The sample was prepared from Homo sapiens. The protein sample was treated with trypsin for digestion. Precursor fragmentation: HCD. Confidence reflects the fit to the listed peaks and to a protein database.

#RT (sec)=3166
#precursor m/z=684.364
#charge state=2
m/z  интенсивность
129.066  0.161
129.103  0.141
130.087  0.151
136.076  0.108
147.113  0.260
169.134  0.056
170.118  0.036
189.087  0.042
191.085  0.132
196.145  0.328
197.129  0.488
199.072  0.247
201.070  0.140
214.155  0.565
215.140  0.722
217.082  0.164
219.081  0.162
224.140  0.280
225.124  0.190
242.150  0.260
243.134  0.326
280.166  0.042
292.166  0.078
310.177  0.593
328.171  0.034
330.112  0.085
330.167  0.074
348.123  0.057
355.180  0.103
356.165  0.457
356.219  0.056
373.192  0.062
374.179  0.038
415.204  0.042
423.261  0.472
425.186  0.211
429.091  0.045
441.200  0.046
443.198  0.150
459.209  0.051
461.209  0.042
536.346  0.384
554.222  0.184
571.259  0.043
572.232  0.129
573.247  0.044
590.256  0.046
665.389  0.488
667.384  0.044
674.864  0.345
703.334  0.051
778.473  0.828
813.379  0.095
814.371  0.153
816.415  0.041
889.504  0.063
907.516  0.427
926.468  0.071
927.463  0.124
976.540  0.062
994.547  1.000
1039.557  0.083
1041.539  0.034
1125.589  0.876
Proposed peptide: QIMSELEILYK at M+1
Confidence in the match: good
Modified residues: none | Elemental formula: C62H103N13O19S | Bond coverage: 9 of 10 | Protein: Dual specificity mitogen-activated protein kinase kinase 5 (MAP2K5, Q13163) | Stretches of unproven order: Q1-I2
Peak identities:
  129.103 y1-H2O
  130.087 y1-NH3
  136.076 Imm-Y
  147.113 y1
  189.087 internal SE-CO
  191.085 internal MS-CO
  199.072 internal SE-H2O
  201.070 internal MS-H2O
  214.155 a2
  215.140 internal EL-CO
  217.082 internal SE
  219.081 internal MS
  224.140 b2-H2O
  225.124 b2-NH3
  242.150 b2
  243.134 internal EL
  292.166 y2-H2O
  310.177 y2
  330.112 internal MSE-H2O
  330.167 internal SEL
  348.123 internal MSE
  355.180 b3-H2O
  356.165 b3-NH3
  356.219 internal LEI
  373.192 b3
  423.261 y3
  443.198 b4-NH3
  459.209 internal SELE
  461.209 internal IMSE
  536.346 y4
  571.259 b5-H2O
  665.389 y5
  674.864 p-H2O 2+
  778.473 y6
  813.379 b7-H2O
  814.371 b7-NH3
  889.504 y7-H2O
  907.516 y7
  926.468 b8-H2O
  976.540 y8-H2O
  994.547 y8
  1039.557 b9-H2O
  1125.589 y9